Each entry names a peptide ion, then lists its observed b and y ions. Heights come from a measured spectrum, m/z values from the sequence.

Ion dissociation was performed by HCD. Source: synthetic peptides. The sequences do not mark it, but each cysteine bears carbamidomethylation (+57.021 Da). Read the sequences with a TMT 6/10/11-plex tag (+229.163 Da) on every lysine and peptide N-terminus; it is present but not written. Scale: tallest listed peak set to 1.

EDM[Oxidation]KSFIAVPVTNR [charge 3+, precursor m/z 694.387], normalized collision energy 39
* (175.119, 0.57) y(1)
* (289.162, 0.05) y(2)
* (359.213, 0.24) b(1)
* (390.210, 0.05) y(3)
* (474.240, 0.71) b(2)
* (489.278, 0.10) y(4)
* (533.286, 0.10) b(5)^2
* (586.331, 1.00) y(5)
* (606.820, 0.24) b(6)^2
* (663.362, 0.24) b(7)^2
* (685.399, 0.24) y(6)
* (698.881, 0.48) b(8)^2
* (730.943, 0.19) y(11)^2
* (748.415, 0.19) b(9)^2
* (756.436, 0.52) y(7)
* (869.520, 0.24) y(8)
* (1016.589, 0.14) y(9)
* (1103.621, 0.14) y(10)

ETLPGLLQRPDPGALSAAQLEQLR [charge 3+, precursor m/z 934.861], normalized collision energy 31
* (359.213, 0.03) b(1)
* (573.345, 0.06) b(3)
* (619.377, 0.06) b(9)^2
* (725.417, 1.00) b(11)^2
* (1115.619, 0.09) y(21)^2
* (1222.685, 0.03) y(23)^2
* (1353.749, 0.52) y(13)

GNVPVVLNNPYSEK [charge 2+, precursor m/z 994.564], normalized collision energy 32
* (287.192, 0.08) b(1)
* (376.276, 0.35) y(1)
* (401.235, 0.66) b(2)
* (500.303, 1.00) b(3)
* (505.318, 0.14) y(2)
* (592.350, 0.26) y(3)
* (597.356, 0.07) b(4)
* (696.424, 0.36) b(5)
* (744.917, 0.04) y(11)^2
* (755.414, 0.04) y(4)
* (795.493, 0.34) b(6)
* (851.472, 0.03) y(13)^2
* (852.466, 0.65) y(5)
* (908.577, 0.17) b(7)
* (966.509, 0.19) y(6)
* (1022.620, 0.12) b(8)
* (1080.552, 0.21) y(7)
* (1136.662, 0.18) b(9)
* (1193.636, 0.21) y(8)
* (1292.705, 0.13) y(9)
* (1391.773, 0.03) y(10)
* (1396.779, 0.02) b(11)
* (1483.811, 0.01) b(12)
* (1488.826, 0.38) y(11)
* (1587.894, 0.02) y(12)
* (1612.853, 0.02) b(13)

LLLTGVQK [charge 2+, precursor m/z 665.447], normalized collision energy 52
* (343.254, 1.00) b(1)
* (376.276, 0.23) y(1)
* (456.338, 0.59) b(2)
* (504.334, 0.16) y(2)
* (569.422, 0.17) b(3)
* (603.403, 0.03) y(3)
* (660.424, 0.07) y(4)
* (670.470, 0.08) b(4)
* (727.492, 0.09) b(5)
* (761.472, 0.05) y(5)
* (874.556, 0.01) y(6)
* (987.640, 0.01) y(7)

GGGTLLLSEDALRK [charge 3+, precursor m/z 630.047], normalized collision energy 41
* (266.692, 0.03) y(2)^2
* (287.192, 0.09) b(1)
* (323.234, 0.04) y(3)^2
* (344.213, 0.06) b(2)
* (358.753, 1.00) y(4)^2
* (376.276, 0.53) y(1)
* (401.235, 0.08) b(3)
* (416.266, 0.24) y(5)^2
* (480.787, 0.03) y(6)^2
* (502.282, 0.47) b(4)
* (524.303, 0.04) y(7)^2
* (532.377, 0.02) y(2)
* (580.845, 0.05) y(8)^2
* (615.366, 0.84) b(5)
* (637.388, 0.06) y(9)^2
* (645.461, 0.01) y(3)
* (693.930, 0.04) y(10)^2
* (716.498, 0.12) y(4)
* (728.450, 0.47) b(6)
* (744.453, 0.02) y(11)^2
* (756.933, 0.04) b(13)^2
* (772.964, 0.01) y(12)^2
* (801.475, 0.03) y(13)^2
* (831.525, 0.04) y(5)
* (841.534, 0.11) b(7)
* (928.567, 0.03) b(8)
* (960.568, 0.02) y(6)
* (1047.600, 0.12) y(7)
* (1057.609, 0.02) b(9)
* (1160.684, 0.10) y(8)
* (1172.636, 0.08) b(10)
* (1243.673, 0.01) b(11)
* (1273.768, 0.04) y(9)
* (1356.757, 0.01) b(12)

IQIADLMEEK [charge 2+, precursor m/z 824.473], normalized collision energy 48
* (343.254, 1.00) b(1)
* (376.276, 0.33) y(1)
* (471.313, 0.96) b(2)
* (505.318, 0.15) y(2)
* (584.397, 0.16) b(3)
* (634.361, 0.08) y(3)
* (655.434, 0.08) b(4)
* (765.401, 0.06) y(4)
* (770.461, 0.42) b(5)
* (878.485, 0.05) y(5)
* (883.545, 0.06) b(6)
* (993.512, 0.01) y(6)
* (1014.586, 0.02) b(7)
* (1064.550, 0.03) y(7)

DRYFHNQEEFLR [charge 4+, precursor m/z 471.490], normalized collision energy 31
* (175.119, 0.24) y(1)
* (218.139, 0.03) y(3)^2
* (251.153, 0.05) b(2)^2
* (288.203, 0.24) y(2)
* (316.835, 0.10) b(5)^3
* (332.684, 0.03) b(3)^2
* (345.197, 0.05) b(1)
* (354.849, 0.34) b(6)^3
* (397.535, 0.31) b(7)^3
* (406.219, 0.14) b(4)^2
* (435.271, 0.53) y(3)
* (440.549, 0.18) b(8)^3
* (468.233, 0.02) y(7)^2
* (474.748, 1.00) b(5)^2
* (483.563, 0.05) b(9)^3
* (531.770, 0.60) b(6)^2
* (564.314, 0.57) y(4)
* (595.799, 0.16) b(7)^2
* (660.320, 0.09) b(8)^2
* (693.357, 0.36) y(5)
* (724.841, 0.08) b(9)^2
* (811.430, 0.03) b(4)
* (821.415, 0.04) y(6)

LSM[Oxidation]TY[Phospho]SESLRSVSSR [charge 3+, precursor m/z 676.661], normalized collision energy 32
* (175.119, 0.43) y(1)
* (262.151, 0.11) y(2)
* (343.254, 0.30) b(1)
* (346.196, 0.17) y(6)^2
* (349.183, 0.14) y(3)
* (402.738, 0.23) y(7)^2
* (430.286, 0.11) b(2)
* (446.254, 1.00) y(8)^2
* (448.251, 0.12) y(4)
* (510.775, 0.09) y(9)^2
* (535.283, 0.36) y(5)
* (554.291, 0.12) y(10)^2
* (577.322, 0.07) b(3)
* (675.806, 0.39) y(11)^2
* (678.369, 0.09) b(4)
* (726.330, 0.14) y(12)^2
* (747.349, 0.10) b(10)^2
* (790.865, 0.05) b(11)^2
* (843.364, 0.21) y(14)^2
* (921.399, 0.07) b(5)
* (927.431, 0.12) b(14)^2
* (1008.431, 0.05) b(6)
* (1137.474, 0.13) b(7)

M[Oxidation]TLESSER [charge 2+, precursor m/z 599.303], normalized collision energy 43
* (175.119, 1.00) y(1)
* (304.162, 0.08) y(2)
* (377.206, 0.04) b(1)
* (391.194, 0.08) y(3)
* (478.226, 0.46) y(4)
* (591.337, 0.05) b(3)
* (607.268, 0.08) y(5)
* (720.352, 0.72) y(6)
* (807.412, 0.03) b(5)
* (821.400, 0.25) y(7)

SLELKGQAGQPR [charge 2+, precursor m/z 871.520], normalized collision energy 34
* (175.119, 0.36) y(1)
* (272.172, 0.71) y(2)
* (317.202, 0.62) b(1)
* (430.286, 0.38) b(2)
* (457.252, 0.27) y(4)
* (528.289, 0.28) y(5)
* (535.817, 0.19) y(8)^2
* (559.329, 0.85) b(3)
* (592.359, 0.58) y(9)^2
* (607.879, 0.15) b(7)^2
* (643.398, 0.14) b(8)^2
* (656.347, 0.11) y(6)
* (656.880, 0.12) y(10)^2
* (671.908, 0.26) b(9)^2
* (672.413, 0.40) b(4)
* (713.369, 0.71) y(7)
* (735.938, 1.00) b(10)^2
* (1029.671, 0.30) b(5)
* (1070.627, 0.24) y(8)
* (1086.692, 0.06) b(6)
* (1183.711, 0.28) y(9)
* (1214.751, 0.13) b(7)
* (1285.788, 0.10) b(8)
* (1312.753, 0.17) y(10)
* (1342.809, 0.10) b(9)
* (1425.838, 0.11) y(11)
* (1470.868, 0.13) b(10)
* (1567.921, 0.12) b(11)